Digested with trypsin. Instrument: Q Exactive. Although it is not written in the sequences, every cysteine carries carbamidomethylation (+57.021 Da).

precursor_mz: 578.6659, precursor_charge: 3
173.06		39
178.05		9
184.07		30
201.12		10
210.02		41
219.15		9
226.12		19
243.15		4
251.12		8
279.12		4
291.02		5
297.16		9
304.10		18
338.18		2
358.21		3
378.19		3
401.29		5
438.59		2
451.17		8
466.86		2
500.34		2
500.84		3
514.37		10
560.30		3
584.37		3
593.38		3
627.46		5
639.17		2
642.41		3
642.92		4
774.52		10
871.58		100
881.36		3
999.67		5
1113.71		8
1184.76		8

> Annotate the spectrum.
{"b1+": 173.06, "int. NK": 243.15, "int. MF-CO": 251.12, "int. MF": 279.12, "b2+": 304.10, "int. PFL": 358.21, "int. MFV": 378.19, "y3+": 401.29, "b3+": 451.17, "y8++": 500.34, "y4+": 514.37, "y10-NH3++": 584.37, "y5+": 627.46, "y11++": 642.41, "y6+": 774.52, "y7+": 871.58, "y8+": 999.67, "y9+": 1113.71, "y10+": 1184.76}

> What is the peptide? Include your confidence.
(carb)-EMFVANKPFLLLIR, probability 90%

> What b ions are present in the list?
b1, b2 and b3.

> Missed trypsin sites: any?
No missed cleavages.